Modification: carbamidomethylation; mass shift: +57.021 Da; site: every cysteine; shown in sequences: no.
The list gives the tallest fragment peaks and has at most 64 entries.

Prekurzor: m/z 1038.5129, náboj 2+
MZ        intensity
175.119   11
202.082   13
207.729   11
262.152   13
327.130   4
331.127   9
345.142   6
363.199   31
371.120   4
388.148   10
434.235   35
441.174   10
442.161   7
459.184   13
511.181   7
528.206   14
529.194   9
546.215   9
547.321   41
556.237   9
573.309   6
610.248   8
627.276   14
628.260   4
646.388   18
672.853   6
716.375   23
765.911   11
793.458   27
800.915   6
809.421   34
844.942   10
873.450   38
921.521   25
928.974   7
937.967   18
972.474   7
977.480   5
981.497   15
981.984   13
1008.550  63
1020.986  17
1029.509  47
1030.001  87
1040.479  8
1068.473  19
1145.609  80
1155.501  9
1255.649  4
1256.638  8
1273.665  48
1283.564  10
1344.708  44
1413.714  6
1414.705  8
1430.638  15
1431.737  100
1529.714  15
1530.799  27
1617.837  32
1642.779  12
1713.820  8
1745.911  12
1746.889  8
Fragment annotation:
- 175.119: y1
- 262.152: y2
- 363.199: y3
- 434.235: y4
- 547.321: y5
- 646.388: y6
- 793.458: y7
- 921.521: y8
- 1008.550: y9
- 1145.609: y10
- 573.309: y10++
- 1273.665: y11
- 1344.708: y12
- 672.853: y12++
- 1431.737: y13
- 716.375: y13++
- 1530.799: y14
- 765.911: y14++
- 1617.837: y15
- 809.421: y15++
- 844.942: y16++
- 1745.911: y17
- 873.450: y17++
- 937.967: y18++
- 981.497: y19++
- 202.082: b2
- 331.127: b3
- 388.148: b4
- 459.184: b5
- 546.215: b6
- 1068.473: b11
- 1155.501: b12
- 1283.564: b13
- 1430.638: b14
- 1529.714: b15
- 1642.779: b16
- 1713.820: b17
- 1255.649: y11-H2O
- 1256.638: y11-NH3
- 1413.714: y13-H2O
- 1414.705: y13-NH3
- 800.915: y15-NH3++
- 928.974: y18-H2O++
- 972.474: y19-H2O++
- 371.120: b4-NH3
- 441.174: b5-H2O
- 442.161: b5-NH3
- 528.206: b6-H2O
- 529.194: b6-NH3
- 627.276: b7-H2O
- 628.260: b7-NH3
- 1040.479: a11
- 1029.509: precursor-H2O++
- 1030.001: precursor-NH3++
- 345.142: internal-SEGA
Putative IDs:
* NSEGASVSAQHSQFVLATSR (0.99)
PTMs: none
Molecular formula: C86H138N28O32
Precursor error: +3.9 ppm
Bonds covered: 19 of 19
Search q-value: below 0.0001

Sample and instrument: Sample organism: Burkholderia sp. H5.7(2011). The sample: strain: SRS-46; genome: SAMN08567954; material: cells; treatment: untreated (no uranium); dose: 0 µM uranium; time: 1 day; medium: 4 M medium with 0.04% yeast extract. Proteolysis was carried out with trypsin. For these measurements the instrument was Q Exactive.